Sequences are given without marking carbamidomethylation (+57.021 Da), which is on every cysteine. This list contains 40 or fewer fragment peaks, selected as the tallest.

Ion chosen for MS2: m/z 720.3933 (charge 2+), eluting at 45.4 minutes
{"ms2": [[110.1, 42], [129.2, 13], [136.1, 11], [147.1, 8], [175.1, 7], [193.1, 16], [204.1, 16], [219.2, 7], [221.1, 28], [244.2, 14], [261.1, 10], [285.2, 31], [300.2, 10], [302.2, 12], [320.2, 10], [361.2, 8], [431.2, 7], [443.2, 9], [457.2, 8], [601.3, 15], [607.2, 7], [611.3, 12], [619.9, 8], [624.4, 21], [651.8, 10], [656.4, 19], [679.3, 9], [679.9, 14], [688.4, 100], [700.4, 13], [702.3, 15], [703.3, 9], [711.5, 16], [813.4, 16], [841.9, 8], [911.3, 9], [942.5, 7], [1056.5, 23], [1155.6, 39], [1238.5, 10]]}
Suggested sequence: HM(+15.99)VNELVANLRK [0.99]
PTMs: oxidation on M2
Calculated mass: 1438.7715 Da
Matched intensity: 27%
Bonds covered: 8 of 11
Residues whose order the peaks leave open: A8-R11
Interpreted peaks:
147.1	y1
285.2	y2-H2O or b2
601.3	y5
651.8	y11^2+
700.4	y6
711.5	p-H2O^2+
813.4	y7
942.5	y8
1056.5	y9
1155.6	y10

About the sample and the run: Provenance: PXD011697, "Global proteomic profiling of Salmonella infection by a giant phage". Sampled organism(s): Salmonella phage SPN3US. Conditions of this sample: material: cells; medium: M9CA medium with glucose. Proteolytic enzyme: trypsin. Spectra were acquired on Orbitrap Fusion Lumos. Fragment tolerance: 0.5 m/z.